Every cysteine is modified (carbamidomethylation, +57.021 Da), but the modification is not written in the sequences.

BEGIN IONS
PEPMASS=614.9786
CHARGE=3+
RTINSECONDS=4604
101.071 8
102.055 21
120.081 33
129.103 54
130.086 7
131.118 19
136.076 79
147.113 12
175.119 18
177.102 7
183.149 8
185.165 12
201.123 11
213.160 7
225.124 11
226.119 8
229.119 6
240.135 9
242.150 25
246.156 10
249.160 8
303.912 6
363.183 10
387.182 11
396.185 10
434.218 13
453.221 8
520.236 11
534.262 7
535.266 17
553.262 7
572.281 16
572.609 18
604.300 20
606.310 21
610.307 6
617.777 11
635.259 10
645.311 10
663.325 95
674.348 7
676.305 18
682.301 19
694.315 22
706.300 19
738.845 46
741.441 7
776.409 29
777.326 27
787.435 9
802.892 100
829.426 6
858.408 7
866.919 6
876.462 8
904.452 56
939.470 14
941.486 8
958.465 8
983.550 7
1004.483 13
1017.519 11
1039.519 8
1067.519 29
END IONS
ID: DRYASTPLYLGATAGMR
Certainty: secure, 99%
Modifications: none
Elemental formula: C80H127N23O25S
Calculated monoisotopic mass: 1841.9094 Da
Precursor error: +2.5 ppm
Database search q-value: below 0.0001
Protein match: Ectonucleoside triphosphate diphosphohydrolase 2 (Entpd2, O55026)
Neutral mass: 1841.914 Da
Peak annotations: 136.076: imm Y, 175.119: y1+, 242.150: internal-LGA, 363.183: y3+, 387.182: b7-H2O++, 396.185: b7++, 434.218: y4+, 534.262: b9++, 535.266: y5+, 606.310: y6+, 610.307: b11-H2O++, 645.311: y7-H2O+, 663.325: y7+, 676.305: b6-H2O+, 694.315: b6+, 776.409: y8+, 876.462: a8+, 904.452: b8+, 939.470: y9+, 1039.519: a9+, 1067.519: b9+

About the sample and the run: The sample under study is from Mus musculus. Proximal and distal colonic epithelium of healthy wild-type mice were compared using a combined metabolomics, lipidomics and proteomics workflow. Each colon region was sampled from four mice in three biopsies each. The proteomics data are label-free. Sample details: genotype: wild type; health: healthy. The digesting enzyme was trypsin. Note that the data were acquired on Q Exactive HF-X with HCD fragmentation.